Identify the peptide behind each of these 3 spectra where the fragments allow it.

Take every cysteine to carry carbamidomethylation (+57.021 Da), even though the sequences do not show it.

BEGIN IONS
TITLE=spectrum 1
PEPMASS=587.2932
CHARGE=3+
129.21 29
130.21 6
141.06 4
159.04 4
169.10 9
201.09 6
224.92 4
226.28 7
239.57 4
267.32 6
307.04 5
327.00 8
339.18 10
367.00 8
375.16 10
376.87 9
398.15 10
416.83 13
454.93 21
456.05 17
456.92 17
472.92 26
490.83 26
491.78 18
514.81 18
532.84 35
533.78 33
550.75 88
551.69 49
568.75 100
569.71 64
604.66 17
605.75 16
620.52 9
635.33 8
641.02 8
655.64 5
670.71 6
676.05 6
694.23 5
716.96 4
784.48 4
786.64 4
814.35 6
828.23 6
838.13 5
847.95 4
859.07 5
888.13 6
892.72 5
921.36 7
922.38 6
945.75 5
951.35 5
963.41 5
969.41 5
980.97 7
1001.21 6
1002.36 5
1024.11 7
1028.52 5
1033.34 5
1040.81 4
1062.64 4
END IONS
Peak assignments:
- y3, 375.16
- y8(2+), 416.83
- y9(2+), 472.92
- y11(2+), 550.75
- b4-H2O or y5-H2O, 514.81
- b4 or y5, 532.84
Best candidate: QQM(ox)EKGPIDAITGEAR (low)
Observed mass: 1758.858 Da

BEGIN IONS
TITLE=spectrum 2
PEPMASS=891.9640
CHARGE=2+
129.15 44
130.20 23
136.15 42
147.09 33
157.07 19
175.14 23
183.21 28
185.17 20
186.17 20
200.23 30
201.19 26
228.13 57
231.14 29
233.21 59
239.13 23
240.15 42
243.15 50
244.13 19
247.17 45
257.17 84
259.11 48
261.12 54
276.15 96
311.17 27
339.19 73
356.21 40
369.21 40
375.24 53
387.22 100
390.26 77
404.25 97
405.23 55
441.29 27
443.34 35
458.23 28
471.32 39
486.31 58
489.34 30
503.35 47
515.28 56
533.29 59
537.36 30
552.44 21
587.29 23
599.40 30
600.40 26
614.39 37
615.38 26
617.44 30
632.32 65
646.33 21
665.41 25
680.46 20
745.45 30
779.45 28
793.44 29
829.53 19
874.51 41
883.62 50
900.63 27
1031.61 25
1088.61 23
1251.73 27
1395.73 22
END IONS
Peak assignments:
- y1, 147.09
- b3, 369.21
- b7, 829.53
- b8, 900.63
- b9, 1031.61
- b10, 1088.61
- b11, 1251.73
- b13, 1395.73
- a1, 129.15
- imm. Y, 136.15
Best candidate: RPDLYALAMGYSGQLK (very high)
Modifications: none | Elemental formula: C80H127N21O23S | Bonds covered: 8 of 15 | From protein: THO complex subunit 2 (THOC2, Q8NI27) | Observed mass: 1781.913 Da

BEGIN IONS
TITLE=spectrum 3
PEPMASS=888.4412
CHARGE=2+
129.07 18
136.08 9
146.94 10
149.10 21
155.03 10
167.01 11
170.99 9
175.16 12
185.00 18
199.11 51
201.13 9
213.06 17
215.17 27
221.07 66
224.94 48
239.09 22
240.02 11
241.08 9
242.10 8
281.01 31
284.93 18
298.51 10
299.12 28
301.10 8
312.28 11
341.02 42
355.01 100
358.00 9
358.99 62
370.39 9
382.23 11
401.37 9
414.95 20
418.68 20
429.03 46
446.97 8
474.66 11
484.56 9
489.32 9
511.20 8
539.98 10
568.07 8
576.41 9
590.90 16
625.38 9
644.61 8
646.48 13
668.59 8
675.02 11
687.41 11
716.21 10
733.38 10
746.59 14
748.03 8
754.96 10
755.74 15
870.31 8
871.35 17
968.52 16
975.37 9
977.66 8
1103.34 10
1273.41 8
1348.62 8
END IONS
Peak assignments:
- y1, 146.94
- y5, 489.32
- b3, 355.01
- b11(2+), 644.61
- y1-H2O, 129.07
- imm. Y, 136.08
Best candidate: KLLNTSYSHNEGPGMK (high)
Modifications: none | Elemental formula: C76H122N22O25S | Bonds covered: 3 of 15 | From protein: Leucine-rich repeats and immunoglobulin-like domains protein 3 (LRIG3, Q6UXM1) | Observed mass: 1774.868 Da

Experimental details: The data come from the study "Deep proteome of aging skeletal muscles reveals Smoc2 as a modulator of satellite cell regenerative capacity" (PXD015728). The material is from Homo sapiens. Digestion of the proteins employed trypsin. Spectrometer: Orbitrap Fusion Lumos. The fragment scans are low resolution (about ±0.5 m/z).